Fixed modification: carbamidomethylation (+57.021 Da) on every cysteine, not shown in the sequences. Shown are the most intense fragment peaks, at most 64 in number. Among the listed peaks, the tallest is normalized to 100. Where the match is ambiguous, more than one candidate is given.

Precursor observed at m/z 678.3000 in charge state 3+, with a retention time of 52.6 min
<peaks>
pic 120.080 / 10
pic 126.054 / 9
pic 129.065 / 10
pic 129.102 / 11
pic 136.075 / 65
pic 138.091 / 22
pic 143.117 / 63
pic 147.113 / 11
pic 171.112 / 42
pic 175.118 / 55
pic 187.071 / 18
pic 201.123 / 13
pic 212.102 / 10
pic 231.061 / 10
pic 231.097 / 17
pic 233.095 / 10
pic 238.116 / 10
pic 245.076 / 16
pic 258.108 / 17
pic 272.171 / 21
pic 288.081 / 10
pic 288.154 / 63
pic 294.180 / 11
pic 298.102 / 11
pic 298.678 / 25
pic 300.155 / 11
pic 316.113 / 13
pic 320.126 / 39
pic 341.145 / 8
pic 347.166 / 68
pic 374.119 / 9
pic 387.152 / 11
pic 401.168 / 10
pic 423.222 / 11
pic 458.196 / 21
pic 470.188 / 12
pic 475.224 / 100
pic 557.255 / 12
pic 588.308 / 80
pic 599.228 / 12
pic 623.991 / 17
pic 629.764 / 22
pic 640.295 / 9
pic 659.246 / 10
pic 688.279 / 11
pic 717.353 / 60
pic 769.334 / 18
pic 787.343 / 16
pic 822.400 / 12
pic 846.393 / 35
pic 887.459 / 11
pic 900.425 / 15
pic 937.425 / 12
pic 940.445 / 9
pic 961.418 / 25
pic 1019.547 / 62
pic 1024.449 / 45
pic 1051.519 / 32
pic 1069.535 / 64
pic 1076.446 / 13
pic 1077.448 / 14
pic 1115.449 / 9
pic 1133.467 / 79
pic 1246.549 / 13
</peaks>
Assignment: AVEGEATEIGDDEEIQGDR 99%
Calculated mass: 2031.8869 Da | Error: -4.3 ppm | From protein: DEAD/DEAH box helicase domain-containing protein (NVIE_015100, A0A060HKF4) | Residues: 860-878 | Protein's organism: Nitrososphaera viennensis | Order taken from the database: A1-V2, G4-A6, T7-E8, G17-D18
Labelled peaks: 175.118 -> y1 | 347.166 -> y3 | 475.224 -> y4 | 238.116 -> y4 2+ | 588.308 -> y5 | 717.353 -> y6 | 846.393 -> y7 | 961.418 -> y8 | 1076.446 -> y9 | 1133.467 -> y10 | 1246.549 -> y11 | 171.112 -> b2 | 300.155 -> b3 | 557.255 -> b6 | 787.343 -> b8 | 900.425 -> b9 | 458.196 -> y4-NH3 | 1115.449 -> y10-H2O | 640.295 -> b7-H2O | 769.334 -> b8-H2O | 143.117 -> a2 | 187.071 -> internal-EG | 231.061 -> internal-DD | 231.097 -> internal-TE | 245.076 -> internal-DE | 258.108 -> internal-GEA | 288.081 -> internal-GDD | 298.102 -> internal-EGE-H2O | 316.113 -> internal-EGE | 374.119 -> internal-DEE | 387.152 -> internal-EGEA | 401.168 -> internal-IGDD | 1077.448 -> y9 13C

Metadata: The sample comes from Nitrososphaera viennensis EN76. Experimental condition: strain: EN76; material: membrane protein complex (ammonia monooxygenase band); treatment: DSSO cross-linking; medium: freshwater medium with ammonium chloride and pyruvate, continuous culture; extract: DDM membrane extract, BN-PAGE band 7. Digestion: trypsin. Instrument: Q Exactive HF, HCD.